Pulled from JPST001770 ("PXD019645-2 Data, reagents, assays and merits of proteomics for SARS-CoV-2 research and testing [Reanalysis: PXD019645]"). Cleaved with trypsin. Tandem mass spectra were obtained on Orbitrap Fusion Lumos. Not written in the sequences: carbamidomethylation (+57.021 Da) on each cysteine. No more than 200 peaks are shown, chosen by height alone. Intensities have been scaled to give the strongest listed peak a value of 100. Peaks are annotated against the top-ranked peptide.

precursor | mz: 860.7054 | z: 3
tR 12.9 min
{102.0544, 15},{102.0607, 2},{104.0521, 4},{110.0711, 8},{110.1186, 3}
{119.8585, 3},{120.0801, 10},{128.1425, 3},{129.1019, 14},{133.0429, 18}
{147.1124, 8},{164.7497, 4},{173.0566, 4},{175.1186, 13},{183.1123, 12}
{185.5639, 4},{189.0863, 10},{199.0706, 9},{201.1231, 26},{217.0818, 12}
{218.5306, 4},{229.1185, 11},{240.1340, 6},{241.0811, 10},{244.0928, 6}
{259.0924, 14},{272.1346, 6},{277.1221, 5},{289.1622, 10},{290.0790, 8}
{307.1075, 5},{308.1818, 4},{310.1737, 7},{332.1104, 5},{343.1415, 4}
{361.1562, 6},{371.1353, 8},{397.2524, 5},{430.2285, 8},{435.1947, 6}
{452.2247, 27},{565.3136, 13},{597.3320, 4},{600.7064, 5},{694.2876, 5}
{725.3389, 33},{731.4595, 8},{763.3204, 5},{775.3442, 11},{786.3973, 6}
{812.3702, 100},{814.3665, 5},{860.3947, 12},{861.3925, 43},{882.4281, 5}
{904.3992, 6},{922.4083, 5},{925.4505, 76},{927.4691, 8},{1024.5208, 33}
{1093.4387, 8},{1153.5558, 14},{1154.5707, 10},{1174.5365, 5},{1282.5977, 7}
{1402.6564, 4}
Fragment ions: y1 = 175.1186, y2 = 289.1622, y3 = 452.2247, y4 = 565.3136, y5 = 725.3389, y6 = 812.3702, y7 = 925.4505, y8 = 1024.5208, y9 = 1153.5558, y10 = 1282.5977, b2 = 229.1185, b7 = 922.4083, y2-NH3 = 272.1346, y3-NH3 = 435.1947, b3-H2O = 371.1353, b6-H2O = 775.3442, b7-H2O = 904.3992, a1 = 102.0544, a2 = 201.1231, a3 = 361.1562, int SE-CO = 189.0863, int SE-H2O = 199.0706, int SE = 217.0818, int EE-H2O = 241.0811, int EE = 259.0924, int CE = 290.0790, immonium F = 120.0801, immonium C(cam) = 133.0429
Interpretation: EVCEKFECSEEEVLSCLYNR 0.99
Modifications: only the fixed ones
Elemental formula: C107H166N28O40S3
Mass error: -1.3 ppm
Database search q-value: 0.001
Measured neutral mass: 2579.094 Da